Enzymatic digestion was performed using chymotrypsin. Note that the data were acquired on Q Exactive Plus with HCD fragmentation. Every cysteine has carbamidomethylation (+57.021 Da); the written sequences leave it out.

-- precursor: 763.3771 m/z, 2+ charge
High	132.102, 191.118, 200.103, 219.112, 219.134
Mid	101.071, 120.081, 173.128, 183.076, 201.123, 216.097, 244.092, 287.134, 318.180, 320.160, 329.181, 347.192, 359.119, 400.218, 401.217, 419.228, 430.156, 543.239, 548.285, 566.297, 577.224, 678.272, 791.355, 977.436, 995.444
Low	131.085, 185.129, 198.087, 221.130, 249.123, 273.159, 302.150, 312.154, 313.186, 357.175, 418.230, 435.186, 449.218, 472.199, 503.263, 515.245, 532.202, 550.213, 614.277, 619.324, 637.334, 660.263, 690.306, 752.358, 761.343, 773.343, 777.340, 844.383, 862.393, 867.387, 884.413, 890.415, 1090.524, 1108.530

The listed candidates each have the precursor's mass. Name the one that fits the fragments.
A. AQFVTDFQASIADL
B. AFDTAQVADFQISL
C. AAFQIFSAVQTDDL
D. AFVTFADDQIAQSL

D, peptide AFVTFADDQIAQSL. Looking at matched b and y ions, we get 2 for A, 4 for B, 2 for C and 13 for D.

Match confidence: 99%
Ion assignments: y(1) = 132.102; y(2) = 219.134; y(3) = 347.192; y(4) = 418.230; b(2) = 219.112; b(3) = 318.180; b(4) = 419.228; b(5) = 566.297; b(6) = 637.334; b(7) = 752.358; b(8) = 867.387; b(9) = 995.444; b(10) = 1108.530; y(2)-H2O = 201.123; y(3)-H2O = 329.181; y(4)-H2O = 400.218; b(4)-H2O = 401.217; b(5)-H2O = 548.285; b(6)-H2O = 619.324; b(9)-H2O = 977.436; b(10)-H2O = 1090.524; a(2) = 191.118; internal IA = 185.129; internal QS-H2O = 198.087; internal AQ = 200.103; internal QS = 216.097; internal TF-CO = 221.130; internal DQ = 244.092; internal TF = 249.123; internal AQS = 287.134; internal TFA-H2O = 302.150; internal QIA = 313.186; internal TFA = 320.160; internal DQI = 357.175; internal DDQ = 359.119; internal ADDQ = 430.156; internal TFAD = 435.186; internal DDQI = 472.199; imm. Q = 101.071; imm. F = 120.081